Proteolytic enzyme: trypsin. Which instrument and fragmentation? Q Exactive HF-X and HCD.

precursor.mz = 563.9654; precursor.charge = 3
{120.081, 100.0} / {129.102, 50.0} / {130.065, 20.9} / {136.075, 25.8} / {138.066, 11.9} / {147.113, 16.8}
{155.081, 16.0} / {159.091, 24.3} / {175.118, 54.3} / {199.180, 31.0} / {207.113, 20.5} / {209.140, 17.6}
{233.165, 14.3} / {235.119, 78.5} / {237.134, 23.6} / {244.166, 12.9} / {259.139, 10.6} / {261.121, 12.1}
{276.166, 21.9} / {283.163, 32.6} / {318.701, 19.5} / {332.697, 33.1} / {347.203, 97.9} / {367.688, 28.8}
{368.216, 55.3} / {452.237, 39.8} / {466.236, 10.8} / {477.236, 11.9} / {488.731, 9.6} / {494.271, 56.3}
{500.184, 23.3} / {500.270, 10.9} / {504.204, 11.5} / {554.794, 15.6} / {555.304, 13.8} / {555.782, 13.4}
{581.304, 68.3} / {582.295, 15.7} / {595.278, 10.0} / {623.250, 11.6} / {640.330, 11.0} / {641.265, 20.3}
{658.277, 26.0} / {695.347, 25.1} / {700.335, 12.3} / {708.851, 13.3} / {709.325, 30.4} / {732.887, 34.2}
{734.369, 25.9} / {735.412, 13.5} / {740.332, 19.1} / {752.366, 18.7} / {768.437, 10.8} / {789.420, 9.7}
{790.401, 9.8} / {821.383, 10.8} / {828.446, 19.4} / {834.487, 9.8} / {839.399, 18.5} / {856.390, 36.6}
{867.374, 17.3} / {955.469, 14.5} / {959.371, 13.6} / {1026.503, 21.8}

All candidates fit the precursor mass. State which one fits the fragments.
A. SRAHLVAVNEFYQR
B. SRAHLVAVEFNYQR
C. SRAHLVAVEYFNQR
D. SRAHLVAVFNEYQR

Option: D; peptide: SRAHLVAVFNEYQR. The matched b and y ions number 11 for A, 11 for B, 10 for C and 13 for D.

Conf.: 0.99
Peak identities:
120.081	immonium F
136.075	immonium Y
175.118	y1
283.163	b5 2+
332.697	b6 2+
368.216	b7 2+
452.237	b4
466.236	y3
595.278	y4
709.325	y5
735.412	b7
834.487	b8
856.390	y6
955.469	y7
1026.503	y8
Probable second peptide in the scan: HPGSFDVVHVKDANGNSFATR [z=4] - b2 235.119, y2 276.166, y3 347.203, y4 494.271, y5 581.304, b6 641.265, y6 695.347, b7 740.332, y7 752.366, b8 839.399